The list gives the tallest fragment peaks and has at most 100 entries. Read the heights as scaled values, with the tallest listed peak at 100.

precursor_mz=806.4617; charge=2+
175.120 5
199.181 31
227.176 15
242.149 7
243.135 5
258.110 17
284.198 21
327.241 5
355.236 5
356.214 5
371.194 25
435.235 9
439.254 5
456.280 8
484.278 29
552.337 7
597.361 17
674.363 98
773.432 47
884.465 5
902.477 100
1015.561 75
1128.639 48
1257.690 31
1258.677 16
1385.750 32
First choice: LLGAELIEVPAAPYR
P(correct): 99%
Mods: none
Molecular formula: C75H122N18O21
Intensity explained: 96%
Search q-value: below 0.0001
Observed mass: 1610.909 Da
Order taken from the database: P10-A12, P13-Y14
Peak annotations: 175.120 y1, 435.235 y3, 674.363 y6, 773.432 y7, 902.477 y8, 1015.561 y9, 1128.639 y10, 1257.690 y11, 1385.750 y13, 227.176 b2, 284.198 b3, 355.236 b4, 484.278 b5, 597.361 b6, 884.465 y8-H2O, 199.181 a2, 327.241 a4, 456.280 a5, 242.149 internal LGA, 243.135 internal EL, 258.110 internal GAE, 371.194 internal LGAE, 439.254 internal IEVP

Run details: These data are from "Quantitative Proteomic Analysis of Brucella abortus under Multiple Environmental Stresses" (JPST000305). Sample species: Brucella abortus. Recorded for this sample: strain: 104-M; material: cells. Enzyme used for proteolysis: trypsin. The spectra were recorded on Q Exactive.